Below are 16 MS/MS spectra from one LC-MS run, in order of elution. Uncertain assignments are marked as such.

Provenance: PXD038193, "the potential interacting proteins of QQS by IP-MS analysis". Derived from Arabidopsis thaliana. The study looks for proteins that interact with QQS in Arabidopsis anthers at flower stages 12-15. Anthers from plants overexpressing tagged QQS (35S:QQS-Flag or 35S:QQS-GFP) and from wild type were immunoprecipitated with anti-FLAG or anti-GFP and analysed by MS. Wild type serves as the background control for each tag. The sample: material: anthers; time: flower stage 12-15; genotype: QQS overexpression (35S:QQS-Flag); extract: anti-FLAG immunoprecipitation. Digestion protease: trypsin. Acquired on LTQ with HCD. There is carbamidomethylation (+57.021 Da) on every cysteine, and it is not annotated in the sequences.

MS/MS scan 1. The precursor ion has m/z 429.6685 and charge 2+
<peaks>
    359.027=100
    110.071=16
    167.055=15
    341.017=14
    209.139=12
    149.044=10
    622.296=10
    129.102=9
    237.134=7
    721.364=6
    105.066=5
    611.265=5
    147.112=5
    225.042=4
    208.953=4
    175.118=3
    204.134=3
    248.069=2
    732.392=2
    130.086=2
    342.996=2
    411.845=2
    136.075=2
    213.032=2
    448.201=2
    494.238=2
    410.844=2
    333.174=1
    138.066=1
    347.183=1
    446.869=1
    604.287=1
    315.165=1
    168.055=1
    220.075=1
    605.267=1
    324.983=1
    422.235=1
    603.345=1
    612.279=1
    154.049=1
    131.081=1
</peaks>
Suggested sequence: SCYDEGK
Certainty: fairly confident, 90%
Identified fragments: y1 147.112, y2 204.134, y3 333.174, y4 448.201, y5 611.265, b2 248.069, y1-H2O 129.102, y1-NH3 130.086, y3-H2O 315.165, a2 220.075, imm. Y 136.075

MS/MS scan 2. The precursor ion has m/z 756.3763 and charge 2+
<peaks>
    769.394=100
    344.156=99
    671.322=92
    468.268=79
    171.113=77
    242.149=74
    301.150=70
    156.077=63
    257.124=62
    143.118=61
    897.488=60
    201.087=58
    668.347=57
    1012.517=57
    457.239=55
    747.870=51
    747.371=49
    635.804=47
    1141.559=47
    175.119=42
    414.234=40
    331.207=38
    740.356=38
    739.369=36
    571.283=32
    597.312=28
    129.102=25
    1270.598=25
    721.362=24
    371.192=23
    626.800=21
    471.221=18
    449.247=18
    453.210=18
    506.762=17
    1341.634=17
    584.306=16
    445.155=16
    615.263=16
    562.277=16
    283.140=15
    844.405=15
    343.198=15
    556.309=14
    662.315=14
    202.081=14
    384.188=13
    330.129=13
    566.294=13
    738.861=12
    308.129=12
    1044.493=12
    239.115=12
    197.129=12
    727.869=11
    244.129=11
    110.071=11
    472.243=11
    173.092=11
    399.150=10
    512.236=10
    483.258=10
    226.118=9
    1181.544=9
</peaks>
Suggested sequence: GLAEEDKTAEHGVR
Certainty: confident, 99%
Identified fragments: y1 175.119, y3 331.207, y4 468.268, y5 597.312, y6 668.347, y7 769.394, y8 897.488, y8^2+ 449.247, y9 1012.517, y9^2+ 506.762, y10 1141.559, y10^2+ 571.283, y11 1270.598, y11^2+ 635.804, y12 1341.634, y12^2+ 671.322, y13^2+ 727.869, b2 171.113, b3 242.149, b4 371.192, b6 615.263, b8 844.405, b10 1044.493, b11 1181.544, y10-H2O^2+ 562.277, y11-H2O^2+ 626.800, y12-H2O^2+ 662.315, a2 143.118, a4 343.198, parent-H2O^2+ 747.371, int(TA) 173.092, int(AE) 201.087, int(DK) 244.129, int(AEE) 330.129, int(AEED) 445.155, imm. H 110.071, parent-H2O^2+ isotope 747.870

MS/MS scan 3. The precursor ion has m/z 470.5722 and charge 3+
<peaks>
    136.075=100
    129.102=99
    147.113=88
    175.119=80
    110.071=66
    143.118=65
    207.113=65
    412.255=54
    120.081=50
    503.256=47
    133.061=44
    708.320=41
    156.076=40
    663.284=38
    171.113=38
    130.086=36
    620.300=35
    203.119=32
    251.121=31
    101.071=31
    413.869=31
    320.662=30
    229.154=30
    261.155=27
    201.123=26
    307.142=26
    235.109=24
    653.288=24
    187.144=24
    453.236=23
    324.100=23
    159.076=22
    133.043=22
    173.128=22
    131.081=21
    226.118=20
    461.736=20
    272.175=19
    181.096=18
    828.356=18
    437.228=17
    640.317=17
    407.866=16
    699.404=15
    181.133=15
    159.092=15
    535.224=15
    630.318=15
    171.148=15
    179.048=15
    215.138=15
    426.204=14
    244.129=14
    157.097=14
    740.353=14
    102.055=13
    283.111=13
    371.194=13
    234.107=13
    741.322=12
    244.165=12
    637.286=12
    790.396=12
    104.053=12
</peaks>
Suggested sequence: VAPGSHATEDALNK
Certainty: fairly confident, 90%
Identified fragments: y1 147.113, y2 261.155, y2^2+ 131.081, y7 790.396, y12^2+ 620.300, y12^3+ 413.869, b2 171.113, y1-H2O 129.102, y1-NH3 130.086, y2-NH3 244.129, a2 143.118, int(APG) 226.118, imm. E 102.055, imm. H 110.071

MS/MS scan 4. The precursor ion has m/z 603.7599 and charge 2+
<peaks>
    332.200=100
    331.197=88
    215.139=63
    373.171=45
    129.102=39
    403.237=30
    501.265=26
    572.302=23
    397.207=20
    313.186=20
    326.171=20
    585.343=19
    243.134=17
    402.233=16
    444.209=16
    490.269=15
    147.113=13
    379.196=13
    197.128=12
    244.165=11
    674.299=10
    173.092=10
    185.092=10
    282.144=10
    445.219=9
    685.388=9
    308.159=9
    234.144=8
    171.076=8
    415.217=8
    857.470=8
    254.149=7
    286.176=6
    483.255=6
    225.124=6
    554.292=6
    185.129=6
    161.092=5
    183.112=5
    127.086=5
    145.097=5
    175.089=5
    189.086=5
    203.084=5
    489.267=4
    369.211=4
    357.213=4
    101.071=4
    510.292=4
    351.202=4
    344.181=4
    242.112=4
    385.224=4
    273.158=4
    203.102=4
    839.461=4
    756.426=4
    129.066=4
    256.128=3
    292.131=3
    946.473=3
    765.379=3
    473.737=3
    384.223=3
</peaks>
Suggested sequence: AMACVPEDDAK
Certainty: fairly confident, 90%
Identified fragments: y1 147.113, y6 674.299, b2 203.084, y1-H2O 129.102, a2 175.089

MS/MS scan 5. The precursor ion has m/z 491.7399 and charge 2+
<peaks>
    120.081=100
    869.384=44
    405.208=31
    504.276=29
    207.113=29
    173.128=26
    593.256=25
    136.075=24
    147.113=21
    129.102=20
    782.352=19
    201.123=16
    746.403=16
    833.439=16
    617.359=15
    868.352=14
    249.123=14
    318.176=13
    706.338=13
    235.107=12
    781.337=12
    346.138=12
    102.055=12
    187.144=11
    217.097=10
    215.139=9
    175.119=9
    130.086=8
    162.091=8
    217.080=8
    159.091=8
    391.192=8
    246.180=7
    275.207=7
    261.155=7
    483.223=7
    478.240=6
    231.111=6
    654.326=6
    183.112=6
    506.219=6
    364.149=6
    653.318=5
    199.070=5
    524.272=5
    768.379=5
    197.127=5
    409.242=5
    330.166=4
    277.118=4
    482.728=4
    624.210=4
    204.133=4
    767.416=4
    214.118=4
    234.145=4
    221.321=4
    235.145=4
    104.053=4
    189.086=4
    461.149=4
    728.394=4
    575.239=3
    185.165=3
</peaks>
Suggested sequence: ISEEDYVK
Certainty: confident, 99%
Identified fragments: y1 147.113, y2 246.180, y3 409.242, y4 524.272, y5 653.318, y6 782.352, y7 869.384, b2 201.123, b3 330.166, y1-H2O 129.102, y1-NH3 130.086, b2-H2O 183.112, a2 173.128, parent-H2O^2+ 482.728, parent-NH3^2+ 483.223, int(SEED) 461.149, imm. E 102.055, imm. Y 136.075

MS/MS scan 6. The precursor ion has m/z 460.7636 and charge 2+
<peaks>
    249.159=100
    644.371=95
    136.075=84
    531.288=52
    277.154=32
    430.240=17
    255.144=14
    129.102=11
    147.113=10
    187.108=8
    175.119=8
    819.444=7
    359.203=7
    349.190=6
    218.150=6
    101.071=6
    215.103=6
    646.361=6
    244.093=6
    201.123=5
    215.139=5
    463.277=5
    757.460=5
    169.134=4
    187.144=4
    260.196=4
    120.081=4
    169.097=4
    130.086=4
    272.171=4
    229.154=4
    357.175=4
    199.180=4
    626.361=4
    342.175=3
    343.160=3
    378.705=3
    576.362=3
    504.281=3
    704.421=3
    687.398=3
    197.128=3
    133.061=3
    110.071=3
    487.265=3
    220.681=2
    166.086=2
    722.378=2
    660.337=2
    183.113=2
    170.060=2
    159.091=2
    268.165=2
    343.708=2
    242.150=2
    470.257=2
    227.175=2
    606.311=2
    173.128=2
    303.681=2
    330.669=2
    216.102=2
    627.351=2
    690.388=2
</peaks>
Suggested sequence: YIITASPR
Certainty: confident, 99%
Identified fragments: y1 175.119, y2 272.171, y3 359.203, y4 430.240, y5 531.288, y6 644.371, y7 757.460, b2 277.154, y2-NH3 255.144, y3-NH3 342.175, y6-H2O 626.361, a2 249.159, int(IT-CO) 187.144, int(IT-H2O) 197.128, int(II-CO) 199.180, int(IT) 215.139, int(II) 227.175, int(TASP) 357.175, imm. Y 136.075

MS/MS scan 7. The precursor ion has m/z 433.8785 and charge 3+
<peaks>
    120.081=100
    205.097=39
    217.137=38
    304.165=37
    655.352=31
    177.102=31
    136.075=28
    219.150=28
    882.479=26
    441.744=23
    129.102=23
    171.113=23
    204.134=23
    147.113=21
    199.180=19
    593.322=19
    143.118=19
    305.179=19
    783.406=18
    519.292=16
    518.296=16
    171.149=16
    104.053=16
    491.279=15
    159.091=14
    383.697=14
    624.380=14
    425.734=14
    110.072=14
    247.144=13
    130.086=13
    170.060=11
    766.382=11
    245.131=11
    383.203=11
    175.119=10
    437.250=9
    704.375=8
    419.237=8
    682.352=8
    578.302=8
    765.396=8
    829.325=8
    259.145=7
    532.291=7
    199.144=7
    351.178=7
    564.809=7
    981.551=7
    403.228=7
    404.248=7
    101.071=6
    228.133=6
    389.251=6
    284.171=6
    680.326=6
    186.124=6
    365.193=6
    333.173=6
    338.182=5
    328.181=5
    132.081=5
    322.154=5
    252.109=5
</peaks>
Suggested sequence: LIMLDEDGEHK
Certainty: leaning, 70%
Identified fragments: y1 147.113, y2 284.171, y7 829.325, y1-H2O 129.102, y1-NH3 130.086, a2 199.180, imm. M 104.053, imm. H 110.072

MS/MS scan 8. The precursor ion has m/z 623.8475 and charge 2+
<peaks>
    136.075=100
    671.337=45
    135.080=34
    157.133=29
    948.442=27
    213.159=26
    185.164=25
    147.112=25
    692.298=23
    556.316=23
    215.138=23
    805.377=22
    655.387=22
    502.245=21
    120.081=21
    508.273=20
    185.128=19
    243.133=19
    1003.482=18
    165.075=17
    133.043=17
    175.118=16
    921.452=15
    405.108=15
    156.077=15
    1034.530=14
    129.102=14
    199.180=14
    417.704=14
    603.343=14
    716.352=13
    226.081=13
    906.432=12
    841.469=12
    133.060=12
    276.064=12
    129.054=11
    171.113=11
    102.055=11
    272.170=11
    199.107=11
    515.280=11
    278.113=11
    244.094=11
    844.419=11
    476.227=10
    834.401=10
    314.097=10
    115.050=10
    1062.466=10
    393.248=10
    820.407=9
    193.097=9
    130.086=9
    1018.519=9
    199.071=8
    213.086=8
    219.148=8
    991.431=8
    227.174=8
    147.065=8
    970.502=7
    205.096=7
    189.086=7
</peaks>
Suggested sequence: VLITSATLDGEK
Certainty: fairly confident, 90%
Identified fragments: y1 147.112, y8 820.407, y9 921.452, y10 1034.530, b2 213.159, y1-H2O 129.102, y1-NH3 130.086, y7-NH3 716.352, a2 185.164, imm. E 102.055

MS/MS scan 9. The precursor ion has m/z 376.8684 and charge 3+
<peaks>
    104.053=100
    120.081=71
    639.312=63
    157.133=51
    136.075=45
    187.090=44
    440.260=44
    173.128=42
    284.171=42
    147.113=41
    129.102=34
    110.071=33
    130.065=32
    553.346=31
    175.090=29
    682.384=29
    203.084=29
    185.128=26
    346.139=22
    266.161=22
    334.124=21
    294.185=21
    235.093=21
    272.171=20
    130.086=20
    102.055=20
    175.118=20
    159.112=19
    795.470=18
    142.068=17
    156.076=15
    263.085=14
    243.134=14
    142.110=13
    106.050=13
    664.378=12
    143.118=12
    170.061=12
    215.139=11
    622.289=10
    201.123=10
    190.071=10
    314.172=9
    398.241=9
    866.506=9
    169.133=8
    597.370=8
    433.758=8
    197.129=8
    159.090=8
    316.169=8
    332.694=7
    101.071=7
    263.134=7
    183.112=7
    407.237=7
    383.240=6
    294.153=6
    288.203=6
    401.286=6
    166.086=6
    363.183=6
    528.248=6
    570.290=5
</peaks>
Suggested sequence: MMAIELGVHK
Certainty: tentative, 50%
Could also be: MMALELGVHK [tentative, 50%]
Identified fragments (best match): y1 147.113, y2 284.171, y3 383.240, y4 440.260, y5 553.346, y6 682.384, y7 795.470, y7^2+ 398.241, y8 866.506, y8^2+ 433.758, b2 263.085, b3 334.124, y1-H2O 129.102, y1-NH3 130.086, y2-H2O 266.161, y6-H2O 664.378, y6-H2O^2+ 332.694, a2 235.093, int(GVH) 294.153, int(AIE) 314.172, int(MAI) 316.169, int(LGVH) 407.237, imm. E 102.055, imm. M 104.053, imm. H 110.071

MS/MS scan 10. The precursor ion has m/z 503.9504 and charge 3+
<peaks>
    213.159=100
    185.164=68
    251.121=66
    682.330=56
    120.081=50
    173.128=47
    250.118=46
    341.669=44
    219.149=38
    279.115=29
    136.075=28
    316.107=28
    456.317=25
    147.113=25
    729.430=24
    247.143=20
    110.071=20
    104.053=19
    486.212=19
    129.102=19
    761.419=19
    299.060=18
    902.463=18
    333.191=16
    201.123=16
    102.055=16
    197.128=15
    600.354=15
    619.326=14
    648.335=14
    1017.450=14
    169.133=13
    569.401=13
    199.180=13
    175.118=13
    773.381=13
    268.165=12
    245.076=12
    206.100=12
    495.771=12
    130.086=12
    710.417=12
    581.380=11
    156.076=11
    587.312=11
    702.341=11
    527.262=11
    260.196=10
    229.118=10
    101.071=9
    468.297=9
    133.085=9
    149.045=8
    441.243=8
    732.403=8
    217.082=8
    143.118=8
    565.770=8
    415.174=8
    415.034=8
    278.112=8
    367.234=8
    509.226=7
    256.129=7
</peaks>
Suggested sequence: IRPTLEAEGPIWK
Certainty: fairly confident, 90%
Identified fragments: y1 147.113, y2 333.191, y5 600.354, b4 468.297, b5 581.380, b6 710.417, y1-H2O 129.102, y1-NH3 130.086, b3-H2O^2+ 175.118, imm. E 102.055

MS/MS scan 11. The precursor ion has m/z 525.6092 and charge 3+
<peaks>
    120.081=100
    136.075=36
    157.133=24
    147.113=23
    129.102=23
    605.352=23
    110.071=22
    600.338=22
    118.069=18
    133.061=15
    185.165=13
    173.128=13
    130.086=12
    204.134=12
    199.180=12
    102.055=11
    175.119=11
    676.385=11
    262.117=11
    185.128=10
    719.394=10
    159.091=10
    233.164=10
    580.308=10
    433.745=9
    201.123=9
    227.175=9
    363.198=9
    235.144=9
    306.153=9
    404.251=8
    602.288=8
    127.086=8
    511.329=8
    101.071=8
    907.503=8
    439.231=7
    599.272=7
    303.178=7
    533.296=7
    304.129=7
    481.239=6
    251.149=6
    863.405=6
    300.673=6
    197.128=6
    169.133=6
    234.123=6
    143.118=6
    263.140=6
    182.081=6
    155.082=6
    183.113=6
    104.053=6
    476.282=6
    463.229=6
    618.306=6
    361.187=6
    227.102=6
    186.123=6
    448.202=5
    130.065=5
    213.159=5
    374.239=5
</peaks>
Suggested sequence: EHTLVFEDSISGIK
Certainty: fairly confident, 90%
Identified fragments: y1 147.113, y4 404.251, y7 719.394, b4 481.239, b5 580.308, y1-H2O 129.102, y1-NH3 130.086, b4-H2O 463.229, a1 102.055, imm. H 110.071, imm. F 120.081

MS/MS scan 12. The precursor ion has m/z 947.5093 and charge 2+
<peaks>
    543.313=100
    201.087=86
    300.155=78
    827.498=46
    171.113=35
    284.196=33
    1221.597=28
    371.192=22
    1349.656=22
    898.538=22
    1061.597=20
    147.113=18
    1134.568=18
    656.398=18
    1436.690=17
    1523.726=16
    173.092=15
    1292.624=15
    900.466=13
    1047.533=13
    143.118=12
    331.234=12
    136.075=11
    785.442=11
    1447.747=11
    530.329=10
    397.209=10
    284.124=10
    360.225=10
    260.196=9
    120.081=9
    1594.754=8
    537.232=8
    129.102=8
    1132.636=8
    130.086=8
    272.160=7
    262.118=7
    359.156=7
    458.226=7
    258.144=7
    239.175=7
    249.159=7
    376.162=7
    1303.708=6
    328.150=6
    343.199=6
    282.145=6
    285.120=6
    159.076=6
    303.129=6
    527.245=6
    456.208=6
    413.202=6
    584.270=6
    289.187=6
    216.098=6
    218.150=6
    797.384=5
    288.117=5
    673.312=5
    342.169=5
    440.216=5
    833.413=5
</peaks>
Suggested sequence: AVLYGSGNAYAPSLGLAAAK
Certainty: confident, 99%
Identified fragments: y1 147.113, y2 218.150, y3 289.187, y4 360.225, y6 530.329, y9 827.498, y10 898.538, y11 1061.597, y12 1132.636, y14 1303.708, y16 1447.747, b2 171.113, b3 284.196, b9 833.413, y1-H2O 129.102, y1-NH3 130.086, y3-NH3 272.160, y4-NH3 343.199, a2 143.118, int(SLG) 258.144, imm. Y 136.075
Likely co-fragmented peptide: AEVASSGASSFDELPDALK, 2+, precursor 947.46. Ions: b2 201.087, y2 260.196, b3 300.155, y3 331.234, b4 371.192, b5 458.226, y5 543.313, y6 656.398, b8 673.312, y7 785.442, y8 900.466, y9 1047.533, y10 1134.568, y11 1221.597, y13 1349.656, y14 1436.690, y15 1523.726, y16 1594.754

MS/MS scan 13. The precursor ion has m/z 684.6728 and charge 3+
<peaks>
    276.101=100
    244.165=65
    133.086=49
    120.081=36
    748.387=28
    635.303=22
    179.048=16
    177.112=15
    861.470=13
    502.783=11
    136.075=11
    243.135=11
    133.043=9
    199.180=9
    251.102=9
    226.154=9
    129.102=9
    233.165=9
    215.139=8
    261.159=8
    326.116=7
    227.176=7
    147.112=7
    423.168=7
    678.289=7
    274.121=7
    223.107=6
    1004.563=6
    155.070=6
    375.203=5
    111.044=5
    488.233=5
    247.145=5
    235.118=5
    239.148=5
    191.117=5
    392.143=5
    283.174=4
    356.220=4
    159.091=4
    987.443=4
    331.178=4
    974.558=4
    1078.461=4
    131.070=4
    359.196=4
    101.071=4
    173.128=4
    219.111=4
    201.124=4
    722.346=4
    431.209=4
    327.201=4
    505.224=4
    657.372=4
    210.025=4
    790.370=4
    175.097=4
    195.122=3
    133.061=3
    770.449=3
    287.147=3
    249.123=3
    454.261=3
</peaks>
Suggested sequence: FAGTLDQGAGCLIIFEDPK
Certainty: confident, 99%
Identified fragments: y1 147.112, y2 244.165, y3 359.196, y4 488.233, y5 635.303, y6 748.387, y7 861.470, y8 974.558, b2 219.111, b8 790.370, b11 1078.461, y1-H2O 129.102, y2-H2O 226.154, a2 191.117, int(FED) 392.143, imm. Q 101.071, imm. F 120.081, imm. C(cam) 133.043

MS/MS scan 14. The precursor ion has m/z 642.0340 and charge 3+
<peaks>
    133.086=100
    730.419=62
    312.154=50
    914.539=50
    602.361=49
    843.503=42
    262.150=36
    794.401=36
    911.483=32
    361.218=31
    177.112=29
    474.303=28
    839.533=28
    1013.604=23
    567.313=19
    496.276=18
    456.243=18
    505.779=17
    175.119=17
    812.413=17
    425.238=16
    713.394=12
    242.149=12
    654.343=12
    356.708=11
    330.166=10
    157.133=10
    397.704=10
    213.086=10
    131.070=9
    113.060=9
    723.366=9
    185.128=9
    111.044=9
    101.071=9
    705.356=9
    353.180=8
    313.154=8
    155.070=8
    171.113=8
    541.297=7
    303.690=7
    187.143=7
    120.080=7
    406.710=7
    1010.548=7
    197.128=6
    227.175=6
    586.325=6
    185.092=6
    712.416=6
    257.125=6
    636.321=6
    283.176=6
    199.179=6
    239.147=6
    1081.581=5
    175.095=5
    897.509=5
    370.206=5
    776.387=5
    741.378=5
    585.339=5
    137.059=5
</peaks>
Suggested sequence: DPVLAASSAVVALQQIVSR
Certainty: confident, 98%
Identified fragments: y1 175.119, y2 262.150, y3 361.218, y4 474.303, y5 602.361, y6 730.419, y7 843.503, y8 914.539, y9 1013.604, b2 213.086, b3 312.154, b4 425.238, b5 496.276, b6 567.313, b7 654.343, b8 741.378, b9 812.413, b10 911.483, b11 1010.548, b12 1081.581, y5-NH3 585.339, y6-NH3 713.394, y6-H2O^2+ 356.708, y8-NH3 897.509, b8-H2O 723.366, b9-H2O 794.401, a2 185.092, int(LA-CO) 157.133, int(AV) 171.113, int(LA) 185.128, int(PV) 197.128, int(LQ) 242.149, int(QQ) 257.125, int(LQQ) 370.206, imm. Q 101.071

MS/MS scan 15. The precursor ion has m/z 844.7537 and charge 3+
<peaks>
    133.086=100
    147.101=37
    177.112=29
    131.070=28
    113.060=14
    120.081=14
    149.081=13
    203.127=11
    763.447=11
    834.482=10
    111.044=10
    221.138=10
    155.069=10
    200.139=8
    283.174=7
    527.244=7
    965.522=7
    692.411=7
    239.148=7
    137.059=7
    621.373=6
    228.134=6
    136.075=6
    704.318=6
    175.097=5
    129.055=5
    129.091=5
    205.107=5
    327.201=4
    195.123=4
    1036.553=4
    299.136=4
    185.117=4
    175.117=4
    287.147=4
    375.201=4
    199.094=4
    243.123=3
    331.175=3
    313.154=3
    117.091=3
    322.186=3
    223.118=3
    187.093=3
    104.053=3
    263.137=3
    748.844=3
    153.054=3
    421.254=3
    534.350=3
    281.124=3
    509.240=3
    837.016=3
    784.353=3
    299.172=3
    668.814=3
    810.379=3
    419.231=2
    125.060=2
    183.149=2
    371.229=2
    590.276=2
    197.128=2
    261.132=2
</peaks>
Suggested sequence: IDPSNPGSDLAGETAAAMAAASIVFR
Certainty: fairly confident, 90%
Identified fragments: y1 175.117, y2 322.186, y3 421.254, y4 534.350, y5 621.373, y6 692.411, y7 763.447, y8 834.482, y9 965.522, y10 1036.553, b5 527.244, b5-H2O 509.240, imm. M 104.053, imm. F 120.081

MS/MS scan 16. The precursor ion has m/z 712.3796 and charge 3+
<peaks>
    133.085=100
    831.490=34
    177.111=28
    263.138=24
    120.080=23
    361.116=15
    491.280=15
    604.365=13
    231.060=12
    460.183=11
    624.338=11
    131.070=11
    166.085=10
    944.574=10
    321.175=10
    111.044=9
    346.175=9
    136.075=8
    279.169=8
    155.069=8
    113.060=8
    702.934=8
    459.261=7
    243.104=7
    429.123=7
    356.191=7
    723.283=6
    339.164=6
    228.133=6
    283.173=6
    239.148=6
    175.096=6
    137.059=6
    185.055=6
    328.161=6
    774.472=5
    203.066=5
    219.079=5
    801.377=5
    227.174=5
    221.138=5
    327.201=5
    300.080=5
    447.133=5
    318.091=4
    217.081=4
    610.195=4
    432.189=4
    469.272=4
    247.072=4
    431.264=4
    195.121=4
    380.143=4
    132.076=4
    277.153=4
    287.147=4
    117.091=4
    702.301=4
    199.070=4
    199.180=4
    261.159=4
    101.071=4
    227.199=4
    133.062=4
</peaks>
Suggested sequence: DDSEYLLLNQLGGILGLSSK
Certainty: confident, 99%
Identified fragments: y3 321.175, y5 491.280, y6 604.365, y8 774.472, y9 831.490, y10 944.574, b2 231.060, b3 318.091, b4 447.133, b5 610.195, b6 723.283, b3-H2O 300.080, b4-H2O 429.123, a2 203.066, int(LGG) 228.133, int(LNQ) 356.191, int(SEY) 380.143, int(LLNQ) 469.272, imm. Q 101.071, imm. Y 136.075